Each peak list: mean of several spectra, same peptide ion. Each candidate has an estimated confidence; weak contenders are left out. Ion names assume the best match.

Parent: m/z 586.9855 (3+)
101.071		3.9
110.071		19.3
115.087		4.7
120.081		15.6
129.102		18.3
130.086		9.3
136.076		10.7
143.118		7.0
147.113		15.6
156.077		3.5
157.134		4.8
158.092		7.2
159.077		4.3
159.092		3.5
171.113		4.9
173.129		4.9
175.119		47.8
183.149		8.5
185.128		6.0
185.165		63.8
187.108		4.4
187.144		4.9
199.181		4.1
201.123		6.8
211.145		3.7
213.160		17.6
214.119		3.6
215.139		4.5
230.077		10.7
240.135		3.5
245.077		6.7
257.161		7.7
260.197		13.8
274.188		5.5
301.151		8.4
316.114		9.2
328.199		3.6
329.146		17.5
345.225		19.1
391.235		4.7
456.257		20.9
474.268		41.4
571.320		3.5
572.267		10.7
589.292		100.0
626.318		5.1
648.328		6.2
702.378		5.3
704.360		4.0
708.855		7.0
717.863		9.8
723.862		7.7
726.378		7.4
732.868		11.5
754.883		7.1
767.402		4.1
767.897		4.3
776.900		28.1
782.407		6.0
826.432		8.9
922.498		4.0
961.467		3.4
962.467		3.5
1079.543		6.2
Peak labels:
589.29: y5
185.17: a2
175.12: y1
474.27: y4
456.26: y4-H2O
345.23: y3
213.16: b2
572.27: y5-NH3
316.11: int(DEA)
257.16: y2-NH3
158.09: y1-NH3
143.12: int(AV-CO)
201.12: int(VT)
245.08: int(DE)
185.13: int(AL)
274.19: y2
702.38: y6
171.11: int(AV)
173.13: int(VT-CO)
157.13: int(AL-CO)
159.08: int(TG)
101.07: Q immonium
328.20: y3-NH3
Best hit: IVTGVTACQALLDEAVR
P(correct): 90%
Next best: none
Modified residues: none
Chemical formula: C75H131N21O25S
Cleavages seen: 7 of 16

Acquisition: This sample is of Escherichia coli origin. Fragmentation type: HCD.